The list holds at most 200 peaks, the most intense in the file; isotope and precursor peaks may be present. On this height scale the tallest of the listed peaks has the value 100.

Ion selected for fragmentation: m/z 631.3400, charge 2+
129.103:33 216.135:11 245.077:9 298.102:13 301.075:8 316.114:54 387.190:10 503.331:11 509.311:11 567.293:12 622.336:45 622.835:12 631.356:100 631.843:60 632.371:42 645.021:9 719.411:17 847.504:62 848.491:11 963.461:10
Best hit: EDAVSKEVTRK (confidence 0.90)
Modified residues: none
Molecular formula: C52H92N16O20
Matched intensity: 48%
Bond coverage: 4 of 10
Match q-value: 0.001
From protein: Translocon-associated protein subunit gamma (SSR3, Q9UNL2)
Residues: 93-103
Protein's organism: Homo sapiens
Observed mass: 1260.665 Da
Residues the ladder does not order: E1-D2, S5-E7, V8-K11
Ion assignments: 129.10 is y1-H2O; 216.14 is internal SK; 245.08 is b2; 298.10 is b3-H2O; 316.11 is b3; 503.33 is y4; 509.31 is y9(2+); 622.34 is precursor-H2O(2+); 622.84 is precursor-H2O(2+) 13C; 847.50 is y7

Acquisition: The sample analysed here came from Homo sapiens. Conditions of this sample: run type: fraction series; material: kidney cortex biopsy, pooled; fraction: gel slice 21. Cleavage enzyme: trypsin. Spectra from Q Exactive HF.